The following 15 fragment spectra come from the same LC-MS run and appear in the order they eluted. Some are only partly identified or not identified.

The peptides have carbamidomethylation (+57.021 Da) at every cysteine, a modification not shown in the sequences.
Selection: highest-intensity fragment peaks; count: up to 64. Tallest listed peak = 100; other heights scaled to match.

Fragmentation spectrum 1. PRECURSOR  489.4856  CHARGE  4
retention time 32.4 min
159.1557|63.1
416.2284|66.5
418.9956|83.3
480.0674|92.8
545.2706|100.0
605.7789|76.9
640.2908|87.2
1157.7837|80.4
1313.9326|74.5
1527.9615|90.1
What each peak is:
416.2284  y4
545.2706  y5 +E
605.7789  b12(2+)
640.2908  b13-H2O(2+)
ID: RAPADTHSSSAESIEGSPR
Posterior probability: 60%
Precursor neutral mass: 1953.913 Da

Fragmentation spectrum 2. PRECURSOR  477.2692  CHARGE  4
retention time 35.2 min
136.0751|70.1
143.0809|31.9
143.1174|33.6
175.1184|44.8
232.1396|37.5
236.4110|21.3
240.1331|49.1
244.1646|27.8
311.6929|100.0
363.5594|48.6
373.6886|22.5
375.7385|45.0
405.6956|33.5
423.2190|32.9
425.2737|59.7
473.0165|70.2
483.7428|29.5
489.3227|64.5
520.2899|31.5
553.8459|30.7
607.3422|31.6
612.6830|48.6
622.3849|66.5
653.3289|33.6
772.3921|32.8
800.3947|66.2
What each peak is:
175.1184  y1 +R
622.3849  y5
311.6929  y5(2+)
375.7385  y6(2+) +K
425.2737  y7(2+) +V
489.3227  y8(2+) +K
553.8459  y9(2+) +E
800.3947  b8
653.3289  b7-H2O
772.3921  a8
473.0165  p-NH3(4+)
ID: AGLREGSEEKVKPPRPR
Posterior probability: 90%
Precursor mass error: -3.5 ppm
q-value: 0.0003
Precursor neutral mass: 1905.048 Da

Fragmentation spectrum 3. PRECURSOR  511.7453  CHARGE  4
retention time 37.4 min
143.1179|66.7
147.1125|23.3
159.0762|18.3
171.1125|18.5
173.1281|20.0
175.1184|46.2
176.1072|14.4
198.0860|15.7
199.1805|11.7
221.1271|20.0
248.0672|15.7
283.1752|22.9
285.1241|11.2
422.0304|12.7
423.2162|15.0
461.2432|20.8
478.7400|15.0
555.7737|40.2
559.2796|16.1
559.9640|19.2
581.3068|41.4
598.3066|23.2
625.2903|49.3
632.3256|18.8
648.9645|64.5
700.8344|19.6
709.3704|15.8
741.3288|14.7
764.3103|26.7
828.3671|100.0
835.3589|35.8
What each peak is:
175.1184  y1 +R
581.3068  y5
741.3288  y6 +C
828.3671  y7 +S
478.7400  y8(2+) +K
555.7737  y10(2+) +PG
625.2903  y16(3+)
648.9645  y17(3+) +A
171.1125  b2 +VA
143.1179  a2
283.1752  PGK internal
ID: VAYERGEEPGKSCGYSVR
Posterior probability: 90%
Precursor mass error: +2.0 ppm
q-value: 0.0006
Precursor neutral mass: 2042.952 Da

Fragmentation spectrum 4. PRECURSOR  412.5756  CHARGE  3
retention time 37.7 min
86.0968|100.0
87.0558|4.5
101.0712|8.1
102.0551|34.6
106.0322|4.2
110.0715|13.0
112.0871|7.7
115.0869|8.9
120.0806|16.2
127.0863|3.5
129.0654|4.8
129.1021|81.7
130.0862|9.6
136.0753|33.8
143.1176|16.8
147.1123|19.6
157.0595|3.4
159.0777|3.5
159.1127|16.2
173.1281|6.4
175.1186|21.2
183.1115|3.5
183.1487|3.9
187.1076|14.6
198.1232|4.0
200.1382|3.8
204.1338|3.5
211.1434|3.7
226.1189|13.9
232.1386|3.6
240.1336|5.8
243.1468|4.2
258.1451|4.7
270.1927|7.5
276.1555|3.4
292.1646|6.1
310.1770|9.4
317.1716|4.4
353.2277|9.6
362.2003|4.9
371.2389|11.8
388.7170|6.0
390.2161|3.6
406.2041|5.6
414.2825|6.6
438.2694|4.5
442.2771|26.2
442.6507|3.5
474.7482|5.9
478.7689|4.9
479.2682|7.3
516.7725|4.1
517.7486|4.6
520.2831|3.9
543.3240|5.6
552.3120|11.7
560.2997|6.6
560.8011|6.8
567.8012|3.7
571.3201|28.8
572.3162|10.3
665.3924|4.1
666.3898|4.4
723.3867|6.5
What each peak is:
147.1123  y1 +K
310.1770  y2 +Y
438.2694  y3 +K
552.3120  y4 +N
665.3924  y5 +L
270.1927  b2 +RI
371.2389  b3 +T
442.2771  b4 +A
571.3201  b5 +E
129.1021  y1-H2O
130.0862  y1-NH3
292.1646  y2-H2O
388.7170  y6-H2O(2+)
127.0863  b2-NH3(2+)
353.2277  b3-H2O
666.3898  b6-H2O
414.2825  a4
543.3240  a5
243.1468  NK internal
406.2041  NKY internal
86.0968  imm L/I
87.0558  imm N
102.0551  imm E
112.0871  imm R-NH3
136.0753  imm Y
ID: RITAELNKYK
Posterior probability: 99%
Precursor mass error: +1.3 ppm
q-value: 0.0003
Precursor neutral mass: 1234.705 Da

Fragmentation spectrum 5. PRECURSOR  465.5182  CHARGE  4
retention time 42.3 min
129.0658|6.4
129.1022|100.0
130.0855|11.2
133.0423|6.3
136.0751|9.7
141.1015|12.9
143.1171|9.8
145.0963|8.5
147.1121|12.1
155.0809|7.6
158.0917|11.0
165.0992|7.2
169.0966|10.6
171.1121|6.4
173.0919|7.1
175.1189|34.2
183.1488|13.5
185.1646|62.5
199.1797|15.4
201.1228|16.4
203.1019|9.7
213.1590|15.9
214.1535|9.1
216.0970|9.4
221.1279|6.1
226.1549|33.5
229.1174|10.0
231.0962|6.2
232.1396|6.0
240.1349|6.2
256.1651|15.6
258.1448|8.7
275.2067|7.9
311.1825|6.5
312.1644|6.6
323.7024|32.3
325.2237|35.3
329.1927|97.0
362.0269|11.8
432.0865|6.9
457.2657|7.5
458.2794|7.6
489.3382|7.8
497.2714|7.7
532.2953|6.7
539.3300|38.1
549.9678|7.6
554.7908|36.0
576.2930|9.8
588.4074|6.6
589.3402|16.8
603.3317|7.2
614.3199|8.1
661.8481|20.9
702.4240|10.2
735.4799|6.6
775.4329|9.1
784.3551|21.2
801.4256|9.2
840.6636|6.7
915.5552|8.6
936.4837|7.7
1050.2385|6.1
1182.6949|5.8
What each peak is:
175.1189  y1 +R
232.1396  y2 +G
329.1927  y3 +P
165.0992  y3(2+)
539.3300  y5 +PL
661.8481  y12(2+)
775.4329  y14(2+) +KV
213.1590  b2 +VI
158.0917  y1-NH3
311.1825  y3-H2O
312.1644  y3-NH3
185.1646  a2
325.2237  PKV internal
ID: VIPKVPSKNQNDPLPGR
Posterior probability: 90%
Precursor mass error: +0.7 ppm
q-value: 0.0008
Precursor neutral mass: 1858.044 Da

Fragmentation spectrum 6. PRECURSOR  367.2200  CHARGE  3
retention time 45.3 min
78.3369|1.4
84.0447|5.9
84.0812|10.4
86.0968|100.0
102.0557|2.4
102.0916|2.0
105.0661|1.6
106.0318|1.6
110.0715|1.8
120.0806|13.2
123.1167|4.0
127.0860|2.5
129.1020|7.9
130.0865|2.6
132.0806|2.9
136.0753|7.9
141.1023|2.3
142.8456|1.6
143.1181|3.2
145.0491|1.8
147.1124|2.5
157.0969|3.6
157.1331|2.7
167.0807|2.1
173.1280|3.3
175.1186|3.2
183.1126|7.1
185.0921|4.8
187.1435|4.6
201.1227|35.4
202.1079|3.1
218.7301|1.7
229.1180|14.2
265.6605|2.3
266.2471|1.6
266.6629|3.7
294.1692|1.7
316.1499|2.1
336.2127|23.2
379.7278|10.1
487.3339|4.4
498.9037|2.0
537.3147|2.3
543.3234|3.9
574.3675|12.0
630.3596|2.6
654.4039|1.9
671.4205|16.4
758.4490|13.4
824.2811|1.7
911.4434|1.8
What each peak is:
147.1124  y1 +K
487.3339  y4 +ALR
574.3675  y5 +S
671.4205  y6 +P
336.2127  y6(2+)
758.4490  y7 +S
379.7278  y7(2+)
229.1180  b2 +ID
129.1020  y1-H2O
130.0865  y1-NH3
201.1227  a2
157.0969  SP-CO internal
167.0807  SP-H2O internal
185.0921  SP internal
316.1499  DIS internal
84.0812  imm K-NH3
86.0968  imm L/I
ID: IDISPSALRK
Posterior probability: 99%
Precursor mass error: -1.4 ppm
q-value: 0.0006
Precursor neutral mass: 1098.638 Da

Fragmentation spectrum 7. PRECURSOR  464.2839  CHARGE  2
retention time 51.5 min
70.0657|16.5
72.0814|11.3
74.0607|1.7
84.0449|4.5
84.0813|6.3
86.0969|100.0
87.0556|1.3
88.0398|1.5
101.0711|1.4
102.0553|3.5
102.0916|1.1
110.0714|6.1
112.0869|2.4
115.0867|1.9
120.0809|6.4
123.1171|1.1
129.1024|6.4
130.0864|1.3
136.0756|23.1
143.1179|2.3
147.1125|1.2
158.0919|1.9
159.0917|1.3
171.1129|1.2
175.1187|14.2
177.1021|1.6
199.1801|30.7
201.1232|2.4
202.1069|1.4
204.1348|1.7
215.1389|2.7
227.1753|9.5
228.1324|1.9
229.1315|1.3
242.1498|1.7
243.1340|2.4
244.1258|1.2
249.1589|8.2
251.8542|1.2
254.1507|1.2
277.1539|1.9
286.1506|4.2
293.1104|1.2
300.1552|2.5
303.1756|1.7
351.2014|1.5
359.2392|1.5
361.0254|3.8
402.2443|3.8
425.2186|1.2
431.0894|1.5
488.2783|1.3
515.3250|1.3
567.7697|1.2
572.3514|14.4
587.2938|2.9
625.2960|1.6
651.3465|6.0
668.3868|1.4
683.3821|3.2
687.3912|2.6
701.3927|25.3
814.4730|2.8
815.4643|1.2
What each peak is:
175.1187  y1 +R
303.1756  y2 +Q
402.2443  y3 +V
515.3250  y4 +I
572.3514  y5 +G
701.3927  y6 +E
351.2014  y6(2+)
814.4730  y7 +L
227.1753  b2 +LL
158.0919  y1-NH3
286.1506  y2-NH3
683.3821  y6-H2O
199.1801  a2
143.1179  GI-CO internal
171.1129  GI internal
215.1389  LE-CO internal
228.1324  VQ internal
243.1340  LE internal
300.1552  LEG internal
72.0814  imm V
84.0449  imm E-H2O
86.0969  imm L/I
101.0711  imm Q
102.0553  imm E
112.0869  imm R-NH3
ID: LLEGIVQR
Posterior probability: 99%
Precursor mass error: -1.8 ppm
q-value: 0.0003
Precursor neutral mass: 926.553 Da

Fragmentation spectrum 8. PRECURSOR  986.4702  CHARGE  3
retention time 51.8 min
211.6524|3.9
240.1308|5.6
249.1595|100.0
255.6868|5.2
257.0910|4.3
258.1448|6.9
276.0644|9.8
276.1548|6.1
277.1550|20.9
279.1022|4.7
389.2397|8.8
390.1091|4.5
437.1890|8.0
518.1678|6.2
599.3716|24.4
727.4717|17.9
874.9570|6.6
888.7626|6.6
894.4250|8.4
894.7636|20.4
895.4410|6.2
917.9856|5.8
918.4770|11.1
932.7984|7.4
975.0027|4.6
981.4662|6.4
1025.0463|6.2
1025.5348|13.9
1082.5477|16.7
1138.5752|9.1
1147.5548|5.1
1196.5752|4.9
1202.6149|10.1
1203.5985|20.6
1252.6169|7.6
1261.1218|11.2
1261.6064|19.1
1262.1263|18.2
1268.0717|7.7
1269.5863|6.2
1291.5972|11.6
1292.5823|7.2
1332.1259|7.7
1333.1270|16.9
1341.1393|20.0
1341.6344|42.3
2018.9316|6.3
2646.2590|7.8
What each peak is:
276.1548  y2 +EK
389.2397  y3 +L
599.3716  y5 +PL
727.4717  y6 +K
1291.5972  y10
917.9856  y15(2+)
1025.0463  y17(2+) +TI
1082.5477  y18(2+) +D
1203.5985  y20(2+) +NQ
1261.1218  y21(2+) +D
1341.1393  y22(2+) +C
894.4250  y22(3+)
277.1550  b2 +YI
437.1890  b3 +C
1341.6344  b22(2+)
258.1448  y2-H2O
1252.6169  y21-NH3(2+)
1332.1259  y22-H2O(2+)
1333.1270  b22-NH3(2+)
249.1595  a2
276.0644  CD internal
390.1091  CDN internal
518.1678  CDNQ internal
894.7636  y22(3+) M+1
ID: YICDNQDTISSKLKECCDKPLLEK
Posterior probability: 90%
Precursor mass error: -3.1 ppm
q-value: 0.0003
Precursor neutral mass: 2956.389 Da

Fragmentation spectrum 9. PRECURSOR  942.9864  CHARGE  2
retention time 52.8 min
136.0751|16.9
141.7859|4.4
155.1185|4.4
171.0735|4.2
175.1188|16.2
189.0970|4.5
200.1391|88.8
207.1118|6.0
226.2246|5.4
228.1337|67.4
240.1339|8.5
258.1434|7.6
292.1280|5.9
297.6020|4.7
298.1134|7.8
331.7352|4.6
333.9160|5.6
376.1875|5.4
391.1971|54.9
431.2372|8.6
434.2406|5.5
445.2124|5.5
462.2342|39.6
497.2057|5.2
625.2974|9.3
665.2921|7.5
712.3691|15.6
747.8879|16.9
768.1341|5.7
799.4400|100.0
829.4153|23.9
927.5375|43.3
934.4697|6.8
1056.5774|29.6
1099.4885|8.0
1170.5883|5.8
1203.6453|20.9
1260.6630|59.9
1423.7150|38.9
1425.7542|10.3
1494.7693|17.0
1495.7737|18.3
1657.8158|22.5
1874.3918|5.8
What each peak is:
175.1188  y1 +R
1423.7150  y11
712.3691  y11(2+)
1494.7693  y12 +A
747.8879  y12(2+)
1657.8158  y13 +Y
829.4153  y13(2+)
228.1337  b2 +LN
391.1971  b3 +Y
462.2342  b4 +A
445.2124  b4-NH3
200.1391  a2
434.2406  a4
934.4697  p-NH3(2+)
240.1339  KE-H2O internal
258.1434  KE internal
136.0751  imm Y
1495.7737  y12 M+1
ID: LNYAENLLRHKENDR
Posterior probability: 90%
Precursor mass error: -1.0 ppm
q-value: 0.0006
Precursor neutral mass: 1883.958 Da

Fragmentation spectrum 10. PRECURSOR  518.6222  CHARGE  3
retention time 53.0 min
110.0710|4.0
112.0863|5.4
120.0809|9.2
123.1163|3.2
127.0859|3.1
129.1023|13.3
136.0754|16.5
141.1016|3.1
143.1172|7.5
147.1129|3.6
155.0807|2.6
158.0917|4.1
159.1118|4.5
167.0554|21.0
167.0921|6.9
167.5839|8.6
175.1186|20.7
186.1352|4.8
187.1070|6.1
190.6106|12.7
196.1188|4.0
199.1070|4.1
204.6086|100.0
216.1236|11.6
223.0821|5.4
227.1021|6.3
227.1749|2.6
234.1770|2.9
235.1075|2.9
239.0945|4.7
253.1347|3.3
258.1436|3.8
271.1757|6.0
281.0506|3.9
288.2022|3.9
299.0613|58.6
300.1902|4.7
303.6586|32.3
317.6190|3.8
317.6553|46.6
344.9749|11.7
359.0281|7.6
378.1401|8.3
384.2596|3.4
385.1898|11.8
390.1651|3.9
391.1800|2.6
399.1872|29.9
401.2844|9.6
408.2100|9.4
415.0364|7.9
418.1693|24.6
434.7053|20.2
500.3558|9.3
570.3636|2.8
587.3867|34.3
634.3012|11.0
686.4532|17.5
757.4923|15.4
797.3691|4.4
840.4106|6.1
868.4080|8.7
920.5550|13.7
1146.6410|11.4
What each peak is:
147.1129  y1 +K
757.4923  y7
920.5550  y8 +Y
227.1749  b2 +II
634.3012  b5 +YED
797.3691  b6 +Y
129.1023  y1-H2O
136.0754  imm Y
ID: IIYEDYISILSPK
Posterior probability: 50%
Lower-ranked matches: KIHQDM(+15.99)IRDLLR (confidence 15%)
The fragments do not clearly separate these candidates.
Precursor neutral mass: 1552.845 Da

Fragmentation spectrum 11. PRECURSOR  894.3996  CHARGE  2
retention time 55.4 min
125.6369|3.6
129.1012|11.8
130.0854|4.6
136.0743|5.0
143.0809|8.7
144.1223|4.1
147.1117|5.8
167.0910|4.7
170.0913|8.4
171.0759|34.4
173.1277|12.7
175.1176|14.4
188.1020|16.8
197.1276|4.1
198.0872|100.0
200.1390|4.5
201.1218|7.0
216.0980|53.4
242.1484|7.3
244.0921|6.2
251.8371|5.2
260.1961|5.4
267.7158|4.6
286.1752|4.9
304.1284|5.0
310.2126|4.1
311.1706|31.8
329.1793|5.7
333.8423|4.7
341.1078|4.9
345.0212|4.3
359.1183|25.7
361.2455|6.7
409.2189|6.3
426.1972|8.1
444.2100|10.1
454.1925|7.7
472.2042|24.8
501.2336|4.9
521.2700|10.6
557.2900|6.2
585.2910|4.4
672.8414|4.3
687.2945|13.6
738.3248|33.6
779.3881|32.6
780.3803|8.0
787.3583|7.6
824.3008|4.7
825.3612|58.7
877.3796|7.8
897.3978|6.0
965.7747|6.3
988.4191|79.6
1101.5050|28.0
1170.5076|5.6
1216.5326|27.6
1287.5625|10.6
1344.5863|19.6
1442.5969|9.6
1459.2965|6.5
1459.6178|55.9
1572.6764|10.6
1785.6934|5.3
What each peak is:
175.1176  y1 +R
780.3803  y6
1344.5863  y11
1459.6178  y12 +D
1572.6764  y13 +L
216.0980  b2 +TN
329.1793  b3 +L
444.2100  b4 +D
1442.5969  y12-NH3
198.0872  b2-H2O
311.1706  b3-H2O
426.1972  b4-H2O
188.1020  a2
136.0743  imm Y
ID: TNLDPCSGYGKLM(+15.99)CR
Posterior probability: 90%
Precursor mass error: +2.6 ppm
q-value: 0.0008
Precursor neutral mass: 1786.785 Da

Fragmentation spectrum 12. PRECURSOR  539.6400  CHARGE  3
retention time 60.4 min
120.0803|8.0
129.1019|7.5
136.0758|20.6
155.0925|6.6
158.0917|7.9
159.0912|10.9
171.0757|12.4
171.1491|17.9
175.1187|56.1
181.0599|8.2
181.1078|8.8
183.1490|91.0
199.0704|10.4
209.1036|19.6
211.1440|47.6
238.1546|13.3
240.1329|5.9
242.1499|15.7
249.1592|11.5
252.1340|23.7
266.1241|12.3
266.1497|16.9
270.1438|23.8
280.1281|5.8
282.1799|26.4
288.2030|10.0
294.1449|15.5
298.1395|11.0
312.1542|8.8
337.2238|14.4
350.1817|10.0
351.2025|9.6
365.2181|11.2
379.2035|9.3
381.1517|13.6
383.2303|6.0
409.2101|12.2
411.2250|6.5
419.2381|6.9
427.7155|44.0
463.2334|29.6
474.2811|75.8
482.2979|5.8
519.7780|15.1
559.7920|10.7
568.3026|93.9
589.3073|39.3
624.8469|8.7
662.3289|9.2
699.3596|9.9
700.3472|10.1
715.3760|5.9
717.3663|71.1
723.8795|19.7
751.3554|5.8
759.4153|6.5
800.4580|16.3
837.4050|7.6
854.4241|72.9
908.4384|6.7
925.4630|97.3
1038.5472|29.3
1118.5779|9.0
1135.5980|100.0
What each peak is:
175.1187  y1 +R
1038.5472  b9
519.7780  b9(2+)
1135.5980  b10 +P
568.3026  b10(2+)
624.8469  b11(2+) +L
158.0917  y1-NH3
1118.5779  b10-NH3
559.7920  b10-NH3(2+)
ID: M(+15.99)AEARRLPPPLPPR
Posterior probability: 90%
Precursor mass error: +0.1 ppm
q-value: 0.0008
Precursor neutral mass: 1615.898 Da

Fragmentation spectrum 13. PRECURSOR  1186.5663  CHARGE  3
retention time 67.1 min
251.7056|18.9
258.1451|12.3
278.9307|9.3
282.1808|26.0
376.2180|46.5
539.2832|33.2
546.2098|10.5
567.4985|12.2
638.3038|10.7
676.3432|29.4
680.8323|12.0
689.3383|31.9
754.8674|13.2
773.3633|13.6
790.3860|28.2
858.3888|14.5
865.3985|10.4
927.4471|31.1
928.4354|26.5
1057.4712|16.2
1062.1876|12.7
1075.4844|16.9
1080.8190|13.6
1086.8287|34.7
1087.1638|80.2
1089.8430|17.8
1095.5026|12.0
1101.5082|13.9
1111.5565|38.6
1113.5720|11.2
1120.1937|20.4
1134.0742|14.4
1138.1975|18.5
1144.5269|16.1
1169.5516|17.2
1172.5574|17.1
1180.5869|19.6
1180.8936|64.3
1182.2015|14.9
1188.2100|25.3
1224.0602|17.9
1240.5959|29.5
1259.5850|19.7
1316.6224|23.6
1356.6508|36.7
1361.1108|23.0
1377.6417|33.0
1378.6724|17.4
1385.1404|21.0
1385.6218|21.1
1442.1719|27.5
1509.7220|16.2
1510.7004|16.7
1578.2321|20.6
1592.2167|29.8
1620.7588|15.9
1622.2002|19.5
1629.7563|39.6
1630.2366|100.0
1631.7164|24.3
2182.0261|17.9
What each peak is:
376.2180  y3 +TQK
539.2832  y4 +Y
676.3432  y5 +H
790.3860  y6 +N
927.4471  y7 +H
1111.5565  y9 +AL
1240.5959  y10 +E
1377.6417  y11 +H
689.3383  y11(2+)
754.8674  y12(2+) +M
1101.5082  y18(2+)
1629.7563  y27(2+)
1086.8287  y27(3+)
1356.6508  b12
1224.0602  b21(2+)
1259.5850  b22(2+) +A
258.1451  y2-NH3
773.3633  y6-NH3
680.8323  y11-NH3(2+)
1620.7588  y27-H2O(2+)
282.1808  b3-H2O
1180.8936  p-NH3(3+)
1087.1638  y27(3+) M+1
ID: LSVPTSEWQRGDVFTCSVMHEALHNHYTQK
Posterior probability: 90%
Precursor mass error: +4.3 ppm
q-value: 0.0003
Precursor neutral mass: 3556.677 Da

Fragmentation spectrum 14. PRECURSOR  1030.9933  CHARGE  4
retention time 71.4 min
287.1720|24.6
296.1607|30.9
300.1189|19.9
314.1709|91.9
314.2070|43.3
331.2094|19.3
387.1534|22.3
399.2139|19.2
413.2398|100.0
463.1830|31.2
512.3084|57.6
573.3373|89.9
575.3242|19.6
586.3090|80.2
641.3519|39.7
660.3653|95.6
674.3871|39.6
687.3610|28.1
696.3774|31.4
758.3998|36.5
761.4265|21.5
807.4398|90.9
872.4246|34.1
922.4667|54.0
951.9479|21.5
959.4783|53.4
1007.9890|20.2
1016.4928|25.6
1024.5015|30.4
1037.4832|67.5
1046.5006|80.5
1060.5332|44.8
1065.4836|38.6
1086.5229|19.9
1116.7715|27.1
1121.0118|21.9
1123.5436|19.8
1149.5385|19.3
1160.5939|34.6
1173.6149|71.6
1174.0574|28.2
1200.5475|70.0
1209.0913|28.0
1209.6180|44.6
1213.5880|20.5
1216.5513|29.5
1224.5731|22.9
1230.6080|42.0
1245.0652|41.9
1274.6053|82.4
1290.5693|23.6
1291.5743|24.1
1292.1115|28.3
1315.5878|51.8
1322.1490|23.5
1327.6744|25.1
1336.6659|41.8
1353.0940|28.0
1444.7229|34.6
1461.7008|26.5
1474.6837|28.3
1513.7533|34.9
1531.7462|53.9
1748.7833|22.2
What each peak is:
573.3373  y5
287.1720  y5(2+)
660.3653  y6 +S
807.4398  y7 +F
922.4667  y8 +D
1037.4832  y9 +D
1200.5475  y10 +Y
1315.5878  y11 +D
1216.5513  y22(2+)
1245.0652  y23(2+) +G
1474.6837  y27(2+)
674.3871  b6
761.4265  b7 +S
1060.5332  b10 +PSD
1173.6149  b11 +I
1322.1490  b26(2+)
300.1189  PSD internal
387.1534  SPSD internal
463.1830  PSYD internal
ID: VKEFGISPSDIPFSQGGGSRPDLSPSYDYDDFSPSITR
Posterior probability: 90%
Precursor mass error: +2.5 ppm
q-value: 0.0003
Precursor neutral mass: 4119.944 Da

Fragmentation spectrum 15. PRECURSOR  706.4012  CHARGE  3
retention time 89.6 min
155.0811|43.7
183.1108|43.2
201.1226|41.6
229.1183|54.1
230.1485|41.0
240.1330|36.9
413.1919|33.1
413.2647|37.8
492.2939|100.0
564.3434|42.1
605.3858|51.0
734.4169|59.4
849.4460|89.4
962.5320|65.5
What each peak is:
492.2939  y4
734.4169  y6 +EL
849.4460  y7 +D
962.5320  y8 +L
229.1183  b2 +LD
201.1226  a2
ID: LDLEKKVESLLDELAFVR
Posterior probability: 90%
Precursor mass error: +1.8 ppm
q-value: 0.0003
Precursor neutral mass: 2116.182 Da

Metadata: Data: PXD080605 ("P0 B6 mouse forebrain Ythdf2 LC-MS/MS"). Species sampled: Mus musculus. Experimental condition: strain: C57BL/6; material: forebrain; time: postnatal day 0; genotype: wild type; treatment: Ythdf2 antibody pull-down; extract: co-immunoprecipitation, in-gel digest. Peptides were generated by digestion with trypsin. Instrument used: Q Exactive Plus. Fragmentation used: HCD.